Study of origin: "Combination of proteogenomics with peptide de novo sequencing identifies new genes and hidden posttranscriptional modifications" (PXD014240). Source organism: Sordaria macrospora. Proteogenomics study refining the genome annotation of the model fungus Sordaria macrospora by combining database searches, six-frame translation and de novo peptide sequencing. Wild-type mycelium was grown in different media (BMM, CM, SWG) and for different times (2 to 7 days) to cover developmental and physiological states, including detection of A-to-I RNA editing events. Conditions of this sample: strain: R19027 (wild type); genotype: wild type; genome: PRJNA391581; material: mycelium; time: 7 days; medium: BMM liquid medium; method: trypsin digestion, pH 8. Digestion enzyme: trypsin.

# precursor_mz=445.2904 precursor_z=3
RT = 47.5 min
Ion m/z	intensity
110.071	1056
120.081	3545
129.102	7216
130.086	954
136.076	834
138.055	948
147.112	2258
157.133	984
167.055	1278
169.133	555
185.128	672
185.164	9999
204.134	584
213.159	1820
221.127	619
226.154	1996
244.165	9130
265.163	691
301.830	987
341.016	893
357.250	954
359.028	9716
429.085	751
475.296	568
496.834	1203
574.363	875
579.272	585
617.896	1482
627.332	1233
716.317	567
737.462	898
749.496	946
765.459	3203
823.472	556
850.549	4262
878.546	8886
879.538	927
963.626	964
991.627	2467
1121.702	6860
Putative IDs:
#1 VIEAVRPLVLPK: 99%
PTMs: none
Monoisotopic mass: 1332.8493 Da
Explained intensity: 64%
Bond coverage: 8 of 11
From protein: Uncharacterized protein (SMACR_00200, A0A8S9A3X0)
Protein positions: 43-54
Precursor neutral mass: 1332.849 Da
Order taken from the database: A4-P7
Assignments:
m/z 129.102: y1-H2O
m/z 130.086: y1-NH3
m/z 147.112: y1
m/z 185.164: a2
m/z 213.159: b2
m/z 226.154: y2-H2O
m/z 244.165: y2
m/z 357.250: y3
m/z 496.834: y9(2+)
m/z 617.896: y11(2+)
m/z 737.462: a7
m/z 765.459: b7
m/z 850.549: a8
m/z 878.546: b8
m/z 1121.702: y10